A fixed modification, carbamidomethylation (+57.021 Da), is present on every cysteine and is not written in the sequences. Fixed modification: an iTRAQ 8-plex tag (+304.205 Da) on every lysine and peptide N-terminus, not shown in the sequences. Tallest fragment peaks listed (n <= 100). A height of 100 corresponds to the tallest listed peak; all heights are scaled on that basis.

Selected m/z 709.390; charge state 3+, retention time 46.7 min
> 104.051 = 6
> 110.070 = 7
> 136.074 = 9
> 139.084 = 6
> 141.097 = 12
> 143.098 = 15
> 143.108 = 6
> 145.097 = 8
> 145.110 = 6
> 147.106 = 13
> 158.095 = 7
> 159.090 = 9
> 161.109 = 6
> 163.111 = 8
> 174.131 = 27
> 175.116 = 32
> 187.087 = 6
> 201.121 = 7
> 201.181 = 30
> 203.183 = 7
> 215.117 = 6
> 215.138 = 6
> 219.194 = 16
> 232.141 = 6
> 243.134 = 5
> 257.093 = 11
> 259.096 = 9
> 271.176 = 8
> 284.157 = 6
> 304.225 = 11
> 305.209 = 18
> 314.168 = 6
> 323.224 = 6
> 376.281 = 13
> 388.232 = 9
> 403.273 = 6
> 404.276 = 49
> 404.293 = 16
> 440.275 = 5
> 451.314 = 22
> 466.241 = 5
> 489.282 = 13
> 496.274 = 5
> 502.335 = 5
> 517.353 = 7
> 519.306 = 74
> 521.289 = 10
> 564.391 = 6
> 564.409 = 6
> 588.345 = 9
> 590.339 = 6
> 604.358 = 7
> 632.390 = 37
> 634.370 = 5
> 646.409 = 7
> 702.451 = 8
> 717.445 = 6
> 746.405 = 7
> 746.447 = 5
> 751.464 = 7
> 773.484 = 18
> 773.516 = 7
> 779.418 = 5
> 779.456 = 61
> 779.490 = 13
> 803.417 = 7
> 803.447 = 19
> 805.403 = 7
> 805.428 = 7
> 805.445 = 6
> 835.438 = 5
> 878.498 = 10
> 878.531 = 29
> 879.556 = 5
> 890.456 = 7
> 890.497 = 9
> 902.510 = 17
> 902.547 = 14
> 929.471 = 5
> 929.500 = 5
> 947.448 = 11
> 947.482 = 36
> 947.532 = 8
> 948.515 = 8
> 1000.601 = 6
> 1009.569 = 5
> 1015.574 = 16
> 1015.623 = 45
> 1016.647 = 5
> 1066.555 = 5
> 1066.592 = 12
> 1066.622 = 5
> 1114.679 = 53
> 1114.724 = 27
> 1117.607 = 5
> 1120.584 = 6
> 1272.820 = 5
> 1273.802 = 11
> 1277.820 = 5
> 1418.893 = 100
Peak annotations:
  104.051 imm(M)
  158.095 y1-NH3
  175.116 y1
  215.117 y2-NH3
  232.141 y2
  376.281 a1
  388.232 y4
  404.276 b1
  489.282 y5
  519.306 b2
  588.345 y6
  632.390 b3
  746.405 y8
  751.464 a4
  779.456 b4
  803.447 y9
  878.531 b5
  890.456 y10
  929.471 y11-H2O
  947.482 y11
  1009.569 b6
  1066.592 b7
  1117.607 y13
First choice: VDIFVMGIGSGGTVTGVGR [very high]
Calculated monoisotopic mass: 2125.1508 Da
Explained intensity: 34%
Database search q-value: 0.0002
Measured neutral mass: 2125.148 Da
Order not shown by the fragments: G12-T13, G16-V17

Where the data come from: The sample derives from Arachis hypogaea. Conditions of this sample: run type: fraction series; material: shell; extract: high-pH reversed-phase peptide fraction; itraq channels: mixed treatment conditions. Protein cleavage by trypsin. The peptides were measured on TripleTOF 5600.